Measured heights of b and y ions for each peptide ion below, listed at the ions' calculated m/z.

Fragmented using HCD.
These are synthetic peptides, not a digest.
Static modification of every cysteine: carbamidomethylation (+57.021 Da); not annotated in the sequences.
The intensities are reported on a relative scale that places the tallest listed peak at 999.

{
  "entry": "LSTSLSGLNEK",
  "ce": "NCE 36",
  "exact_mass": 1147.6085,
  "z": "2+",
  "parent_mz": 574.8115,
  "masses": [1035.532, 948.500, 847.452, 760.420, 647.336, 560.304, 503.282, 390.198, 389.203, 302.171, 276.155, 201.123, 147.113],
  "heights": [210, 250, 380, 340, 999, 390, 110, 430, 40, 20, 120, 320, 90],
  "ion": ["y10", "y9", "y8", "y7", "y6", "y5", "y4", "y3", "b4", "b3", "y2", "b2", "y1"]
}

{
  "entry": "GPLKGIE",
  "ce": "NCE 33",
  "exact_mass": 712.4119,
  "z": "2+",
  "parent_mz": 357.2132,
  "masses": [566.366, 559.345, 453.282, 446.261, 396.261, 328.703, 318.166, 283.687, 268.166, 261.145, 227.145, 155.081, 148.060],
  "heights": [70, 430, 190, 420, 150, 250, 30, 10, 130, 50, 10, 519, 999],
  "ion": ["b6", "y5", "b5", "y4", "b4", "y6^2+", "y3", "b6^2+", "b3", "y2", "b5^2+", "b2", "y1"]
}

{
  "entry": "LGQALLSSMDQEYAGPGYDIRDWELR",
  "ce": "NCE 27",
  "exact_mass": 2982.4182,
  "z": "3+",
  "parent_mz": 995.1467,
  "masses": [1436.673, 1435.674, 1343.134, 1307.616, 1251.074, 1194.532, 1151.016, 1107.500, 1041.979, 987.537, 984.466, 920.437, 855.915, 774.384, 738.865, 718.352, 710.354, 683.409, 603.325, 596.377, 494.272, 483.293, 370.208, 299.171, 288.203, 175.119, 171.113],
  "heights": [25, 25, 212, 325, 749, 999, 400, 137, 162, 100, 237, 50, 100, 87, 125, 12, 62, 25, 162, 100, 62, 250, 337, 300, 112, 37, 37],
  "ion": ["b13", "y25^2+", "y23^2+", "y22^2+", "y21^2+", "y20^2+", "y19^2+", "y18^2+", "y17^2+", "y7", "y16^2+", "y15^2+", "y14^2+", "y13^2+", "y12^2+", "y5", "y11^2+", "b7", "y4", "b6", "y7^2+", "b5", "b4", "b3", "y2", "y1", "b2"]
}

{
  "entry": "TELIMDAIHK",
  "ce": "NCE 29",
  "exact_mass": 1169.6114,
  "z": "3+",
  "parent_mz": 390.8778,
  "masses": [827.444, 714.360, 583.320, 470.768, 468.293, 457.266, 414.226, 397.256, 357.684, 344.182, 284.172, 234.650, 231.098, 147.113],
  "heights": [230, 999, 500, 20, 220, 40, 100, 140, 120, 420, 589, 40, 679, 160],
  "ion": ["y7", "y6", "y5", "y8^2+", "y4", "b4", "y7^2+", "y3", "y6^2+", "b3", "y2", "y4^2+", "b2", "y1"]
}

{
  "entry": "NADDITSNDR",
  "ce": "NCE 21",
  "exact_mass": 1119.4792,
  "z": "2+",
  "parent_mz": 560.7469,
  "masses": [1006.444, 935.406, 820.380, 705.353, 630.273, 592.269, 529.225, 503.725, 491.221, 468.207, 416.141, 404.189, 301.114, 290.146, 186.087, 175.119],
  "heights": [20, 759, 320, 240, 90, 999, 340, 80, 310, 20, 300, 60, 110, 30, 569, 20],
  "ion": ["y9", "y8", "y7", "y6", "b6", "y5", "b5", "y9^2+", "y4", "y8^2+", "b4", "y3", "b3", "y2", "b2", "y1"]
}

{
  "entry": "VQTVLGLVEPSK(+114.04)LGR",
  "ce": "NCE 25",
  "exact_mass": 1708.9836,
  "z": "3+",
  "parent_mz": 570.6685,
  "masses": [1169.664, 1112.642, 999.558, 939.551, 900.490, 810.508, 805.965, 771.447, 741.936, 711.440, 691.412, 674.394, 641.878, 598.356, 585.336, 541.334, 500.283, 450.749, 428.250, 386.227, 345.224, 329.182, 232.140, 228.134, 175.119],
  "heights": [80, 40, 240, 30, 470, 80, 50, 999, 729, 190, 120, 40, 260, 60, 160, 40, 30, 40, 40, 619, 70, 120, 50, 480, 30],
  "ion": ["y10", "y9", "y8", "b9", "y7", "b8", "y14^2+", "y6", "y13^2+", "b7", "y12^2+", "y5", "y11^2+", "b6", "y10^2+", "b5", "y8^2+", "y7^2+", "b4", "y6^2+", "y3", "b3", "y2", "b2", "y1"]
}

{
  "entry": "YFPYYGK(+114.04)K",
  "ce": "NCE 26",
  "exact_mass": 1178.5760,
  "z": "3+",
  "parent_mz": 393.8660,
  "masses": [772.399, 609.336, 571.255, 508.764, 446.272, 435.229, 408.192, 389.251, 311.139, 147.113],
  "heights": [719, 999, 40, 50, 430, 699, 60, 240, 190, 110],
  "ion": ["y5", "y4", "b4", "y7^2+", "y3", "y6^2+", "b3", "y2", "b2", "y1"]
}

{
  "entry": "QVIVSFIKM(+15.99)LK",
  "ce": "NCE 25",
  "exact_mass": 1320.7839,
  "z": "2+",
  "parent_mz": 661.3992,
  "masses": [1094.664, 981.580, 882.512, 648.411, 547.836, 341.218, 228.134, 147.113],
  "heights": [999, 999, 999, 250, 500, 500, 999, 999],
  "ion": ["y9", "y8", "y7", "y5", "y9^2+", "b3", "b2", "y1"]
}

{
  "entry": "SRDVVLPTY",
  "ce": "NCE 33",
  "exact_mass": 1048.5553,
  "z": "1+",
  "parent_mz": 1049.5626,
  "masses": [868.489, 670.388, 557.304, 493.266, 458.236, 380.182, 359.167, 283.129, 244.140],
  "heights": [198, 999, 560, 340, 220, 768, 538, 143, 209],
  "ion": ["b8", "b6", "b5", "y4", "b4", "y3", "b3", "y2", "b2"]
}

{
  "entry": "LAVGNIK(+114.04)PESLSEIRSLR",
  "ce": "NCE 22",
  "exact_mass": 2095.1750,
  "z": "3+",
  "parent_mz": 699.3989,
  "masses": [992.053, 956.534, 907.000, 878.489, 821.468, 810.483, 764.926, 662.367, 643.857, 568.345, 530.809, 455.261, 341.218, 322.714, 284.197, 185.128],
  "heights": [94, 388, 999, 317, 317, 106, 776, 129, 881, 82, 47, 71, 59, 35, 106, 294],
  "ion": ["y17^2+", "y16^2+", "y15^2+", "y14^2+", "y13^2+", "b7", "y12^2+", "b12^2+", "y11^2+", "b6", "y9^2+", "b5", "b4", "y5^2+", "b3", "b2"]
}

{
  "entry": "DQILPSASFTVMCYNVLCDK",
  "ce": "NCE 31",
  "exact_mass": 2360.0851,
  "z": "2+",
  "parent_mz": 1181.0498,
  "masses": [1891.839, 1794.786, 1636.717, 1549.685, 1402.616, 1301.569, 1202.500, 1071.460, 1002.965, 946.423, 911.429, 748.366, 634.323, 535.254, 470.261, 422.170, 357.177, 262.140, 244.093],
  "heights": [370, 40, 120, 50, 140, 100, 220, 160, 50, 110, 60, 90, 50, 110, 50, 100, 609, 40, 999],
  "ion": ["y16", "y15", "y13", "y12", "y11", "y10", "y9", "y8", "y17^2+", "y16^2+", "y7", "y6", "y5", "y4", "b4", "y3", "b3", "y2", "b2"]
}